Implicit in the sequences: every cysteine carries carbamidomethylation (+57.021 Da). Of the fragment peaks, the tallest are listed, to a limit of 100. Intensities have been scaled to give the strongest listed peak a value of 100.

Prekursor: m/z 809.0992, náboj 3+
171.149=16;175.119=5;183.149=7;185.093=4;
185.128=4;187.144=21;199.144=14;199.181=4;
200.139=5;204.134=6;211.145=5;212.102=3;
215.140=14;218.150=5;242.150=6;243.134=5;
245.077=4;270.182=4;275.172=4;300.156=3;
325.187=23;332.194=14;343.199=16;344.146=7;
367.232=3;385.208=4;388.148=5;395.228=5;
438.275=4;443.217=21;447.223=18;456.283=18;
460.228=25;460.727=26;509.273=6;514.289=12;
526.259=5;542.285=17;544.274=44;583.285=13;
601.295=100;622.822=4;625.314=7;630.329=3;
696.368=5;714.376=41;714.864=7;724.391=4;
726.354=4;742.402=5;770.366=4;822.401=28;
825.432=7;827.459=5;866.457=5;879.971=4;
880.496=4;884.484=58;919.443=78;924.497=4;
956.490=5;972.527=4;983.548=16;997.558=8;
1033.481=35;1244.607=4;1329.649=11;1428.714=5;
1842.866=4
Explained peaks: 171.149 a2, 187.144 int(LT-CO), 199.144 b2, 204.134 y2, 215.140 int(LT), 243.134 int(EI), 245.077 int(ED), 270.182 int(IVG), 275.172 y3, 300.156 int(GEI), 332.194 y4, 344.146 int(VED), 388.148 int(NSGE), 443.217 b4, 447.223 y5, 514.289 a5, 542.285 b5, 544.274 y6, 601.295 y7, 714.376 y8, 724.391 b7-H2O, 742.402 b7, 825.432 b8-H2O, 827.459 y9, 884.484 y10, 924.497 b9-H2O, 983.548 y11, 1329.649 b13
Top hit: VVEDVSLTVNSGEIVGLLGPN[Deamidated]GAGK
Probability correct: 99%
Modified residues: deamidation on N21
Elemental formula: C105H177N27O38
Monoisotopic mass: 2424.2748 Da
Precursor mass error: +0.4 ppm
Matched intensity: 54%
Bond coverage: 15 of 24
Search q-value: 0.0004
Protein: Lipopolysaccharide export system ATP-binding protein LptB (lptB, P0A9V3)
Precursor neutral mass: 2424.276 Da
Order not fixed by the main ion series: E3-D4, S6-L7, T8-E13, G24-K25

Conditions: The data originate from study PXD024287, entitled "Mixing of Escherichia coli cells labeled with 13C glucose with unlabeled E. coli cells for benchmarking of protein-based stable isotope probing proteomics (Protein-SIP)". Material from Escherichia coli was analysed. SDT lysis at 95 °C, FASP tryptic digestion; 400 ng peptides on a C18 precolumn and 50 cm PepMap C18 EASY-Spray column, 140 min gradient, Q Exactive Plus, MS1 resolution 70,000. Recorded for this sample: strain: K-12; material: cell pellet; medium: M9 minimal medium with glucose. Digested with trypsin. These are HCD spectra acquired on Q Exactive Plus.